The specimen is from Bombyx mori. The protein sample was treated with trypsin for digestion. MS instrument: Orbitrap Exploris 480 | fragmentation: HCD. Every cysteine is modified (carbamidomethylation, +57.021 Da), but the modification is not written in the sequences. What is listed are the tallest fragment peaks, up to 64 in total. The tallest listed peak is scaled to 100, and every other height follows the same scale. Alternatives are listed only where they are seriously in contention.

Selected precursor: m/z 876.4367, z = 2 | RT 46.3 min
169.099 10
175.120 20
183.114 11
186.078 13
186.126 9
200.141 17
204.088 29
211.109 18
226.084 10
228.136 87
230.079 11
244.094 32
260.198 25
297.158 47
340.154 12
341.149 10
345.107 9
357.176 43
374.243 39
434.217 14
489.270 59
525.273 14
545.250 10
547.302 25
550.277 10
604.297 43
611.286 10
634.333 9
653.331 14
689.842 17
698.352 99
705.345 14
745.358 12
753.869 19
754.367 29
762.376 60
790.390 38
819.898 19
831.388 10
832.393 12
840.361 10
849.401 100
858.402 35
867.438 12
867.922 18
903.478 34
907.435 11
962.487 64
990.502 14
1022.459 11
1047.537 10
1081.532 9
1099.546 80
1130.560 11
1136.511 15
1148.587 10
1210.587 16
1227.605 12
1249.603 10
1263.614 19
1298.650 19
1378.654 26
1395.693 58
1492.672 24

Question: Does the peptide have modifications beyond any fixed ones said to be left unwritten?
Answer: Yes. Modification list: deamidation on N12.

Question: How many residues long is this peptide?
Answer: 16 amino acid residues.

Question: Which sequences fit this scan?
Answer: INEPAQHLSGTN(+0.98)DNIK (confidence 99%)

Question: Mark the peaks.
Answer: internal PA 169.099; a2 200.141; b2-17 211.109; internal NE-18 226.084; b2 228.136; internal DN 230.079; internal NE 244.094; y2 260.198; internal PAQ 297.158; b3-17 340.154; internal NEP 341.149; internal N(+0.98)DN 345.107; b3 357.176; y3 374.243; internal PAQH 434.217; y4 489.270; b5 525.273; internal PAQHL 547.302; y10^2+ 550.277; y5 604.297; internal PAQHLS 634.333; b6 653.331; y13-17^2+ 689.842; y13^2+ 698.352; y6 705.345; y14-18^2+ 753.869; y14-17^2+ 754.367; y7 762.376; b7 790.390; y15^2+ 819.898; y8-18 831.388; y8 849.401; prec-18^2+ 867.438; prec-17^2+ 867.922; b8 903.478; y9 962.487; b9 990.502; b10 1047.537; y10-18 1081.532; y10 1099.546; b11-18 1130.560; b11 1148.587; y11-17 1210.587; y11 1227.605; b12 1263.614; y12 1298.650; y13-17 1378.654; y13 1395.693; b14 1492.672

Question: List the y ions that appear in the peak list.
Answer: y2, y3, y4, y5, y6, y7, y8, y9, y10, y11, y12, y13 and y15.

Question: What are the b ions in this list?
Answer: b2, b3, b5, b6, b7, b8, b9, b10, b11, b12 and b14.

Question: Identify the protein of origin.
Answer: Egg protein 80 (E5EVW0), residues 491 to 506 (shared; other genes: 1).

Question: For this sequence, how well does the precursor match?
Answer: Theoretical m/z = 876.4316, thus error = +5.9 ppm.